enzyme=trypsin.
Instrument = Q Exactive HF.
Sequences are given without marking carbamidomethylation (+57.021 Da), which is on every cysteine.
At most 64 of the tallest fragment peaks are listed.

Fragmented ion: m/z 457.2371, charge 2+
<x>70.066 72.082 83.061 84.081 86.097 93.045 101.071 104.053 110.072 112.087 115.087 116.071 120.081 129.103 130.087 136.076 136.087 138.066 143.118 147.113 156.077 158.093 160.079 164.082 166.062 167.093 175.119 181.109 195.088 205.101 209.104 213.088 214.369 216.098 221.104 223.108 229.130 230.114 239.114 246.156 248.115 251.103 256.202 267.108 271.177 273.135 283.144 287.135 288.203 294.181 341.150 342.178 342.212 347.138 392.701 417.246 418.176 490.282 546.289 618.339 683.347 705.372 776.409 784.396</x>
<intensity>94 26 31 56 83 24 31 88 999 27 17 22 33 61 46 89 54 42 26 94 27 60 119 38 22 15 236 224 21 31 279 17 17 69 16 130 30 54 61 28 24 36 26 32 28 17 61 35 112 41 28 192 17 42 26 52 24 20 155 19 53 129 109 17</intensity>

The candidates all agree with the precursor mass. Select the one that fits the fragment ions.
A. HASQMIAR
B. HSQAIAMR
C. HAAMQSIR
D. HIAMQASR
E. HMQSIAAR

The answer is HASQMIAR, option A.

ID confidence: 99%
Identified fragments: {"175.119": "y1", "246.156": "y2", "490.282": "y4", "618.339": "y5", "705.372": "y6", "776.409": "y7", "209.104": "b2", "158.093": "y1-NH3", "229.130": "y2-NH3", "342.212": "y3-NH3", "181.109": "a2", "216.098": "SQ internal", "287.135": "ASQ internal", "347.138": "SQM internal", "418.176": "ASQM internal", "86.097": "Imm-L/I", "101.071": "Imm-Q", "104.053": "Imm-M", "110.072": "Imm-H", "112.087": "Imm-R-NH3"}
Likely interfering peptide: MTHEELR (2+, m/z 458.22): y2 288.203, y3 417.246, y4 546.289, y5 683.347, y6 784.396